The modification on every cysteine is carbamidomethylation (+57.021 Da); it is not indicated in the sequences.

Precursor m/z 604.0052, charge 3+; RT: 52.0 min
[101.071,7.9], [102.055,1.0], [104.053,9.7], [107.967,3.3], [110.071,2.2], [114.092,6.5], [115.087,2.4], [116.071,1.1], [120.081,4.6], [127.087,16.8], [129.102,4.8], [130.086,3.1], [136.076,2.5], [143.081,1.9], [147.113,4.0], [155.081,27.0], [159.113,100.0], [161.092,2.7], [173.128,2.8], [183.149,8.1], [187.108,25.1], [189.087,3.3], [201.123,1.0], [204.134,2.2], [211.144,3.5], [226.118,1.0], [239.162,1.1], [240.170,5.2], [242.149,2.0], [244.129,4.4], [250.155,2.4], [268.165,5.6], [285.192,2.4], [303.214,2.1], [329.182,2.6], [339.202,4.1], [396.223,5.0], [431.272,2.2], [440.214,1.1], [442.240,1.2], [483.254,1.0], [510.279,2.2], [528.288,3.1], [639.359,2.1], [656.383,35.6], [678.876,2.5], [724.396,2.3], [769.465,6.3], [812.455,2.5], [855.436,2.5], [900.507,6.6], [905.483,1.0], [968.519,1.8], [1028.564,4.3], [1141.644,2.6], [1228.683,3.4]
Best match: SVGPIQSLQMLPQQRK, 99%
Calculated mass: 1808.9931 Da
Matched intensity: 84%
Bond coverage: 12 of 15
From protein: RNA-binding protein 33 (RBM33, Q96EV2)
Position in protein: 1120-1135
Species: Homo sapiens
Measured neutral mass: 1808.994 Da
Labelled peaks: 101.071 immonium Q; 104.053 immonium M; 127.087 internal GP-CO; 129.102 y1-H2O; 130.086 y1-NH3; 147.113 y1; 155.081 internal GP; 159.113 a2; 173.128 internal SL-CO; 183.149 internal PI-CO; 187.108 b2; 201.123 internal SL; 211.144 internal PI; 226.118 b3-H2O; 242.149 internal IQ; 244.129 b3; 268.165 internal GPI; 303.214 y2; 329.182 internal IQS; 339.202 internal PIQ; 396.223 internal GPIQ; 431.272 y3; 442.240 y7-NH3++; 510.279 internal PQQR; 639.359 y5-NH3; 656.383 y5; 678.876 y11++; 769.465 y6; 812.455 y14++; 900.507 y7; 1028.564 y8; 1141.644 y9; 1228.683 y10

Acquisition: The biological source of the sample is Homo sapiens. Experimental condition: material: cells; method: Q Exactive LC-MS/MS. The data were collected using HCD fragmentation.